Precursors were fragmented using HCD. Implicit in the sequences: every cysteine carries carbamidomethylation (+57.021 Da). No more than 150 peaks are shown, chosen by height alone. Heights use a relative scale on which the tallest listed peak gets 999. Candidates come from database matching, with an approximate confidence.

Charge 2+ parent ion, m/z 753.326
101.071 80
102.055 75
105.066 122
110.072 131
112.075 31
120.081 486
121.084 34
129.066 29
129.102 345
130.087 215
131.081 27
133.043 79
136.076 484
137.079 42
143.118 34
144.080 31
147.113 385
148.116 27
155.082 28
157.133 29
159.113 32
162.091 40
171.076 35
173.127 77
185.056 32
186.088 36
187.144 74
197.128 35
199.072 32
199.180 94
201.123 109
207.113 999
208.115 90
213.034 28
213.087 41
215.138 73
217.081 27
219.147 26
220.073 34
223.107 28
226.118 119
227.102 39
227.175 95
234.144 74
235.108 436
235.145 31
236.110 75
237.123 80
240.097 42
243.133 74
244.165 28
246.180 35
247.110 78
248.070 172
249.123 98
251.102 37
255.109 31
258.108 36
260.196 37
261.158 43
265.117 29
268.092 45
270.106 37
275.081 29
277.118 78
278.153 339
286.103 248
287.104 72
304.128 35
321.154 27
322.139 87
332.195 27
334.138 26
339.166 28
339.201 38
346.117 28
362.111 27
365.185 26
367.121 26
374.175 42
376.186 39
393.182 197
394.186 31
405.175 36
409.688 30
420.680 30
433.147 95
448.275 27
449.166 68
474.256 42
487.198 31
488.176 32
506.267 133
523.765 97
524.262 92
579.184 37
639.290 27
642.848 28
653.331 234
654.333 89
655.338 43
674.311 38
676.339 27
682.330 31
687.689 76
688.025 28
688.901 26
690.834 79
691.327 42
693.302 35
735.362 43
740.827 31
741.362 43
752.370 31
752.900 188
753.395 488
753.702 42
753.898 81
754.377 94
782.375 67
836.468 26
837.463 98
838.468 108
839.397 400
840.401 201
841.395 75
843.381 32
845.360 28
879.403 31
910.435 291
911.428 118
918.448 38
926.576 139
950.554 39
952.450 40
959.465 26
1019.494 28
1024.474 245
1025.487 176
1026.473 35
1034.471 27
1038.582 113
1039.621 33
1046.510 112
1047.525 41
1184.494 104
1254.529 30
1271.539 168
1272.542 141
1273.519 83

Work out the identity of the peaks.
[(147.113, "y1"), (278.153, "y2"), (393.182, "y3"), (506.267, "y4"), (653.331, "y5"), (782.375, "y6"), (839.397, "y7"), (910.435, "y8"), (1024.474, "y9"), (1271.539, "y11"), (235.108, "b2"), (322.139, "b3"), (129.102, "y1-H2O"), (130.087, "y1-NH3"), (304.128, "b3-H2O"), (579.184, "b5-NH3"), (207.113, "a2"), (101.071, "int AG-CO"), (129.066, "int AG"), (186.088, "int NA"), (220.073, "int SC-CO"), (240.097, "int AGE-H2O"), (248.070, "int SC"), (249.123, "int EF-CO"), (258.108, "int AGE"), (261.158, "int FL"), (275.081, "int CN"), (277.118, "int EF"), (334.138, "int GEF"), (346.117, "int CNA"), (362.111, "int SCN"), (376.186, "int FLD"), (405.175, "int AGEF"), (433.147, "int SCNA"), (102.055, "Imm-E"), (120.081, "Imm-F"), (133.043, "Imm-C(cam)"), (121.084, "Imm-F iso1"), (148.116, "y1 iso1"), (208.115, "a2 iso1"), (236.110, "b2 iso1"), (394.186, "y3 iso1"), (654.333, "y5 iso1"), (655.338, "y5 iso2"), (840.401, "y7 iso1"), (1272.542, "y11 iso1")]

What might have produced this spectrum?
SFSCNAGEFLDMK
Probability correct: 99%
Other candidates: -

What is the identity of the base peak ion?
m/z 207.113: a2, the first 2 residues (SF), charge 1+, minus CO.

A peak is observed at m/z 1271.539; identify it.
That's y11 at m/z 1271.539, in other words the last 11 residues (SCNAGEFLDMK), charge 1+.

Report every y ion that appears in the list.
y1, y2, y3, y4, y5, y6, y7, y8, y9 and y11.

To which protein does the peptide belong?
Endosome/lysosome-associated apoptosis and autophagy regulator 1 (ELAPOR1, Q6UXG2), residues 92 to 104.